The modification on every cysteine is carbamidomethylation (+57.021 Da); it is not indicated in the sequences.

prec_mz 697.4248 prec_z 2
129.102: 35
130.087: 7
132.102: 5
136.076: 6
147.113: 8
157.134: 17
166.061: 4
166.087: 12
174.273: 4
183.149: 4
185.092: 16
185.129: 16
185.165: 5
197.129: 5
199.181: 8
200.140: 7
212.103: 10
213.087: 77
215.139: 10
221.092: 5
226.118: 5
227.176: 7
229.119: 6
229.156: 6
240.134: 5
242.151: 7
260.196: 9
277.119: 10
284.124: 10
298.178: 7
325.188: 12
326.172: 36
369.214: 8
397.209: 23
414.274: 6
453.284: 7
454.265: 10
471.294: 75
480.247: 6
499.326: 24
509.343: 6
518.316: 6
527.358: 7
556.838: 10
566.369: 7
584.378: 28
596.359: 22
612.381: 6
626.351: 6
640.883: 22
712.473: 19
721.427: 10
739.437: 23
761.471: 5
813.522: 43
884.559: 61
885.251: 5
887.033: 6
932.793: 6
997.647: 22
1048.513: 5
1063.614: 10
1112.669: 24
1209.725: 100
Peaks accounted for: 147.113 is y1, 260.196 is y2, 471.294 is y4, 584.378 is y5, 712.473 is y6, 813.522 is y7, 884.559 is y8, 997.647 is y9, 499.326 is y9²⁺, 1112.669 is y10, 556.838 is y10²⁺, 1209.725 is y11, 640.883 is y12²⁺, 185.129 is b2, 397.209 is b4, 129.102 is y1-H2O, 130.087 is y1-NH3, 453.284 is y4-H2O, 454.265 is y4-NH3, 596.359 is y11-H2O²⁺, 157.134 is a2, 369.214 is a4, 185.092 is internal PD-CO, 212.103 is internal PN, 213.087 is internal PD, 229.119 is internal DI, 284.124 is internal APD, 325.188 is internal LPN, 326.172 is internal PDI, 414.274 is internal IATK, 626.351 is internal PDIATK
Peptide call: IAPDIATKLPNLK
Assignment confidence: 99%
Molecular formula: C64H112N16O18
Calculated mass: 1392.8341 Da
Mass error: +0.7 ppm
Cleavages seen: 11 of 12
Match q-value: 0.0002
Source protein: Probable U2 small nuclear ribonucleoprotein A' (mog-2, Q9BLB6)
Taxon: Caenorhabditis elegans
Neutral mass: 1392.835 Da
Termini: one end was not made by the enzyme
Order not fixed by the main ion series: P10-N11

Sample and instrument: Organism: Caenorhabditis elegans. Experimental condition: strain: syp-4::ha(ie29); gfp::cosa-1(meIs8); genotype: HA-tagged SYP-4, GFP-tagged COSA-1; material: meiotic nuclei from germline; time: young adult (48 hours after L1); medium: peptone-enriched nematode growth medium with E. coli OP50; treatment: bait: anti-HA antibody (SYP-4::HA); extract: anti-HA immunoprecipitation, in-gel digestion. The sample was digested using chymotrypsin.